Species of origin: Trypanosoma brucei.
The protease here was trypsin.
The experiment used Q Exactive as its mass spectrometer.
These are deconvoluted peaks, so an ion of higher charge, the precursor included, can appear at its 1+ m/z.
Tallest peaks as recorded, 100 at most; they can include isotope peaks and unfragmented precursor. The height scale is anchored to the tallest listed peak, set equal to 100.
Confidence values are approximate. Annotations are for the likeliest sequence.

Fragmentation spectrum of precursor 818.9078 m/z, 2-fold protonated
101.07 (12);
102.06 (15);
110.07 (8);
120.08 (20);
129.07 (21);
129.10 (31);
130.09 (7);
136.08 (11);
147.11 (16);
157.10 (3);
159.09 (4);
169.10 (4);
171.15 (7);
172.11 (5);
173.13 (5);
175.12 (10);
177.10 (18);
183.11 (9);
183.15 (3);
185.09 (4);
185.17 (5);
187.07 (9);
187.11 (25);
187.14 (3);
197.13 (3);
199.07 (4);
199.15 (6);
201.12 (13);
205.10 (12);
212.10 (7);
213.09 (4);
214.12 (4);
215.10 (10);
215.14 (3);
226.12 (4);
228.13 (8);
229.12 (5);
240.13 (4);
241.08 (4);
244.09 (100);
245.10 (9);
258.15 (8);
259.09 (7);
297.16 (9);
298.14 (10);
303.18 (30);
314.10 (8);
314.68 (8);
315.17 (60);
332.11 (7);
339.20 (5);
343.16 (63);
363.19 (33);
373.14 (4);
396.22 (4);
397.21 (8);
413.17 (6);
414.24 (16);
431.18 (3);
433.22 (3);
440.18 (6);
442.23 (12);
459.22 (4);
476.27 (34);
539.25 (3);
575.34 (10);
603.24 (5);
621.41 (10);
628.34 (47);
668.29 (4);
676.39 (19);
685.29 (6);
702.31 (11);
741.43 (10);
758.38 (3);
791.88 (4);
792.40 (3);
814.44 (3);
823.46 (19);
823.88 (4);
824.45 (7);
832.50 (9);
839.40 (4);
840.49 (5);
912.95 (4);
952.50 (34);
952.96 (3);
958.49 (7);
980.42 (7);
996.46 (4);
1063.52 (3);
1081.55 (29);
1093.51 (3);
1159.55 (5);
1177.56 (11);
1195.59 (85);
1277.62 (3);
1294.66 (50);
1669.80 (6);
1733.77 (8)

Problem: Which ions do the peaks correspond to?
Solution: 101.07 = a2, 102.06 = immonium E, 120.08 = immonium F, 129.07 = b2, 129.10 = y1-H2O, 130.09 = y1-NH3, 147.11 = y1, 171.15 = int(VV-CO), 173.13 = int(TV-CO), 183.11 = int(TV-H2O), 187.07 = int(AD), 187.11 = int(DV-CO), 199.15 = int(VV), 201.12 = int(TV), 214.12 = int(VN), 215.10 = int(DV), 241.08 = int(EE-H2O), 244.09 = b3, 245.10 = b3 iso1, 258.15 = y2-H2O, 259.09 = int(EE), 315.17 = a4, 343.16 = b4, 363.19 = y3, 373.14 = int(NEE), 414.24 = a5, 442.23 = b5, 476.27 = y4, 539.25 = b6-NH3, 575.34 = y5, 668.29 = b7-NH3, 676.39 = y6, 823.46 = y7, 952.50 = y8, 1063.52 = y9-H2O, 1081.55 = y9, 1195.59 = y10, 1277.62 = y11-NH3, 1294.66 = y11

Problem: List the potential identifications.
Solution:
#1 GADVVNEEFTVLSEK: high, 99%

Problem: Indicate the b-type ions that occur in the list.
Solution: b2, b3, b4 and b5.

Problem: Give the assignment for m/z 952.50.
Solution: Peak m/z 952.50 -> y8: the last 8 residues (EFTVLSEK), charge 1+.